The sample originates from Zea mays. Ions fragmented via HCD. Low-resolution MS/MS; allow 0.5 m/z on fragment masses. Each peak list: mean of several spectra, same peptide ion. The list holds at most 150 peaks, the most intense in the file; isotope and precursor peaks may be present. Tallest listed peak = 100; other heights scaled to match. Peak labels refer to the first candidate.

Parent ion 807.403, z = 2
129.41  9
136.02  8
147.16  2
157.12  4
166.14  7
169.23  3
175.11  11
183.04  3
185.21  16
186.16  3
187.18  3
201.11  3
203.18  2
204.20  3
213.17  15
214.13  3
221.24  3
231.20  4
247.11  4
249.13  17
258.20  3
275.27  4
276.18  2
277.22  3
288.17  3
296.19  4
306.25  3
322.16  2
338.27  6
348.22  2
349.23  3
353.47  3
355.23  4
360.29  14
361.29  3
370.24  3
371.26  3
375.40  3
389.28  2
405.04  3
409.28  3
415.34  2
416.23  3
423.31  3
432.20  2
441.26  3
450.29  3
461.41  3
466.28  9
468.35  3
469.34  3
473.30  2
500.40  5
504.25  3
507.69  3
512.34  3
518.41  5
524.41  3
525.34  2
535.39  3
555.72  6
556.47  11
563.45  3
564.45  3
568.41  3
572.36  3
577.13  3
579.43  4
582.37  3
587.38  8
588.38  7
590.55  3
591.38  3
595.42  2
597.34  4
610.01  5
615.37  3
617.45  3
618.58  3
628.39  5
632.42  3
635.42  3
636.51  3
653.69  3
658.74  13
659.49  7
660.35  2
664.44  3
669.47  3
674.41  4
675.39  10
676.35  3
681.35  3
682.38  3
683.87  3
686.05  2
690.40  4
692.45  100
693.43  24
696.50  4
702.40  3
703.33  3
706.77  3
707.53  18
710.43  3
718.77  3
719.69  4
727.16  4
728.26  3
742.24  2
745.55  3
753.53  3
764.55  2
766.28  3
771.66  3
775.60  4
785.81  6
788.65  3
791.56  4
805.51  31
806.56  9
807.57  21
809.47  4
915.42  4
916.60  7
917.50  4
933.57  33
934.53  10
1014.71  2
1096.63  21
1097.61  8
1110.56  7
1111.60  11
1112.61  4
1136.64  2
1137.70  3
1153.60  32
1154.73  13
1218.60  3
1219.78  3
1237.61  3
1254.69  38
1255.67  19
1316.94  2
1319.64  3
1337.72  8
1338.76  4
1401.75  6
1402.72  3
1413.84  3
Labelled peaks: 175.11 [y1]; 185.21 [a2]; 213.17 [b2]; 338.27 [y2]; 360.29 [b3]; 361.29 [b3+i]; 461.41 [b4]; 466.28 [y3]; 500.40 [b5-H2O]; 518.41 [b5]; 595.42 [y4]; 674.41 [y5-H2O]; 675.39 [y5-NH3]; 676.35 [y5-NH3+i]; 681.35 [b6]; 692.45 [y5]; 693.43 [y5+i]; 809.47 [b7]; 933.57 [y7]; 934.53 [y7+i]; 1096.63 [y8]; 1097.61 [y8+i]; 1136.64 [y9-NH3]; 1153.60 [y9]; 1154.73 [y9+i]; 1237.61 [y10-NH3]; 1254.69 [y10]; 1255.67 [y10+i]; 1401.75 [y11]; 1402.72 [y11+i]
Leading candidate: IVM[Oxidation]TGYQLPEQYR (prob. 99%)
Elemental formula: C72H112N18O22S
Calculated monoisotopic mass: 1612.7919 Da
Bond coverage: 11 of 12